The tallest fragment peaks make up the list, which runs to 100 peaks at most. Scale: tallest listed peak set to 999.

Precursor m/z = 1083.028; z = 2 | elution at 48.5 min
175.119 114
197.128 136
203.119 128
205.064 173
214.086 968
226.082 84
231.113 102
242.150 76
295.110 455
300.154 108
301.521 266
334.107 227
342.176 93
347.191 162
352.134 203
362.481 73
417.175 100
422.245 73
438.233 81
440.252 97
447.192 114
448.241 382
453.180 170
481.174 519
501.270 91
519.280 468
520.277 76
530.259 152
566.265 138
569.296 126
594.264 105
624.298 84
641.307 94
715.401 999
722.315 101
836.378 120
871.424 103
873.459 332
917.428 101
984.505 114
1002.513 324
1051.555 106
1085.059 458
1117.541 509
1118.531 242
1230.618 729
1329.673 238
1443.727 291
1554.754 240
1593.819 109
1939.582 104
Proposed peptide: FM[Oxidation]GEIQNVIDEGTPVATAEK, probability 99%
Elemental formula: C93H149N23O34S | Theoretical neutral mass: 2164.0358 Da | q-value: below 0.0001 | Taxon: Streptomyces peucetius | Residues the ladder does not order: F1-M2, G12-T13, P14-V15, A18-K20
Peak identities: 347.191 [y3]; 448.241 [y4]; 519.280 [y5]; 715.401 [y7]; 873.459 [y9]; 1002.513 [y10]; 1117.541 [y11]; 1230.618 [y12]; 1329.673 [y13]; 1443.727 [y14]; 295.110 [b2]; 352.134 [b3]; 481.174 [b4]; 594.264 [b5]; 722.315 [b6]; 501.270 [y5-18]; 984.505 [y10-18]; 1554.754 [y15-17]; 231.113 [b2-64]; 417.175 [b4-64]; 530.259 [b5-64]; 871.424 [b8-64]; 917.428 [b8-18]; 453.180 [a4]; 566.265 [a5]; 197.128 [int. PV]; 205.064 [int. M[Oxidation]G]; 242.150 [int. IQ]; 300.154 [int. GEI]; 334.107 [int. M[Oxidation]GE]; 342.176 [int. QNV]; 440.252 [int. PVATA]; 447.192 [int. M[Oxidation]GEI]

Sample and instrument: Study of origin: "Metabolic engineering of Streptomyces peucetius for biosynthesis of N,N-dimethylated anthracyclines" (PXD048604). Species of origin: Streptomyces peucetius subsp. caesius. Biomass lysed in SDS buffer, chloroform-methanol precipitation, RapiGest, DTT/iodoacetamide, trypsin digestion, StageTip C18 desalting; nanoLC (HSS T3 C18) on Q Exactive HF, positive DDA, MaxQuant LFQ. The digest was prepared with trypsin. The peptide ions were fragmented by HCD; the mass spectrometer was Q Exactive HF.